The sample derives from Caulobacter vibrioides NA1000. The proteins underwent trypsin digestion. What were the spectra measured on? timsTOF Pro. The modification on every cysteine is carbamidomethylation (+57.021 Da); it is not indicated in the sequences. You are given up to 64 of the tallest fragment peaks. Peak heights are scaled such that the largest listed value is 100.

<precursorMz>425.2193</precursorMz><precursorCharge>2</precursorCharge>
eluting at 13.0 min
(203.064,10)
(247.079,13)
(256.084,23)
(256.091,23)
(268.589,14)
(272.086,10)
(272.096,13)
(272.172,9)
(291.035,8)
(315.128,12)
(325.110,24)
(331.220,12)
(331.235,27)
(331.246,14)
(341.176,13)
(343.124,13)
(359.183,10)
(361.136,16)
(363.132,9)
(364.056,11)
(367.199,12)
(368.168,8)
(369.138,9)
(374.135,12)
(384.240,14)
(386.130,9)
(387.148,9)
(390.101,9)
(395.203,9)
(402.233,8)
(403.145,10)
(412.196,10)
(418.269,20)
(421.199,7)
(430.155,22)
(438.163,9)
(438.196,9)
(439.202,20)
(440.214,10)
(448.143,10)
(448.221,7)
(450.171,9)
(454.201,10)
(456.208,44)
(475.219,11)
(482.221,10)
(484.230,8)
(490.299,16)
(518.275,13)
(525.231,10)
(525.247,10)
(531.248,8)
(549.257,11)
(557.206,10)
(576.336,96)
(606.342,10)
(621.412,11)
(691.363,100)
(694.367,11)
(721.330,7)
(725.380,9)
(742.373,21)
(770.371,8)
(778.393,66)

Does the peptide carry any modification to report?
Nope.

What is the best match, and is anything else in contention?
{"ASDSASLAK": "99%"}

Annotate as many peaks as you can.
256.09,b3-H2O
331.24,y3
343.12,b4-H2O
361.14,b4
418.27,y4
576.34,y6
691.36,y7
778.39,y8

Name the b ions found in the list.
b4.

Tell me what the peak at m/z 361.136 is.
The peak at m/z 361.136 belongs to b4, i.e. the first 4 residues (ASDS), charge 1+.

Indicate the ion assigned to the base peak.
That's y7 at m/z 691.363, in other words the last 7 residues (DSASLAK), charge 1+.